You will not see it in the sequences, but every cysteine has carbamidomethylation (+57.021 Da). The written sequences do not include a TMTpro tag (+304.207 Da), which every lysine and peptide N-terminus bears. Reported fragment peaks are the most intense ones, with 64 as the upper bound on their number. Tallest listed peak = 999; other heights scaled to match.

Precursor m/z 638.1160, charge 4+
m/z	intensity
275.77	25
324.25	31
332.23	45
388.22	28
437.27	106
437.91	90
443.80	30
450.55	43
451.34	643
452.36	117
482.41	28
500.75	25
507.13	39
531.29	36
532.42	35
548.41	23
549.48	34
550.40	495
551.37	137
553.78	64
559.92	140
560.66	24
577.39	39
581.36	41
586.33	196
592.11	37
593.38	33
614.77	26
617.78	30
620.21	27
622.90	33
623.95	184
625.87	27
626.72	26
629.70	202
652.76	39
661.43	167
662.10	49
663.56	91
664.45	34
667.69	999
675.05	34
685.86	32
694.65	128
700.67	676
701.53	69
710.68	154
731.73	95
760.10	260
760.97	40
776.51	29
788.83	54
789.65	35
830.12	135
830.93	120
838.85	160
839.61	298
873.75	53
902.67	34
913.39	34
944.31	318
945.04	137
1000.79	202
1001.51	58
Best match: DHFLMDEQVVGTPLLVK
Assignment confidence: 0.99
Runners-up: none close
Molecular formula: C104[13C]14H191N23[15N]4O32S
Calculated monoisotopic mass: 2548.4220 Da
Precursor mass error: +5.0 ppm
Matched intensity: 38%
Backbone bonds with an ion: 7 of 16
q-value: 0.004
Order not shown by the fragments: D1-V9, G11-T12
Peaks accounted for:
275.77	25	?
324.25	31	?
332.23	45	?
388.22	28	?
437.27	106	y5^2
437.91	90	?
443.80	30	?
450.55	43	?
451.34	643	y1
452.36	117	y1 M+1
482.41	28	?
500.75	25	?
507.13	39	?
531.29	36	?
532.42	35	?
548.41	23	?
549.48	34	?
550.40	495	y2
551.37	137	y2 M+1
553.78	64	?
559.92	140	?
560.66	24	?
577.39	39	?
581.36	41	?
586.33	196	?
592.11	37	?
593.38	33	?
614.77	26	?
617.78	30	?
620.21	27	?
622.90	33	?
623.95	184	?
625.87	27	?
626.72	26	?
629.70	202	?
652.76	39	?
661.43	167	?
662.10	49	?
663.56	91	y3
664.45	34	y3 M+1
667.69	999	?
675.05	34	?
685.86	32	?
694.65	128	?
700.67	676	?
701.53	69	?
710.68	154	b9^2
731.73	95	?
760.10	260	b10^2
760.97	40	?
776.51	29	y4
788.83	54	?
789.65	35	?
830.12	135	b12-H2O^2
830.93	120	?
838.85	160	b12^2
839.61	298	?
873.75	53	y5
902.67	34	?
913.39	34	?
944.31	318	b14^2
945.04	137	?
1000.79	202	b15^2
1001.51	58	?

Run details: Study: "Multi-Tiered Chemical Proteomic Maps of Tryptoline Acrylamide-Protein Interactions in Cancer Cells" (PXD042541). The sample comes from Homo sapiens. Recorded for this sample: strain: Ramos; material: cells. Proteolytic enzyme: trypsin. Fragmentation: CID. Fragment m/z values are accurate only to about 0.5.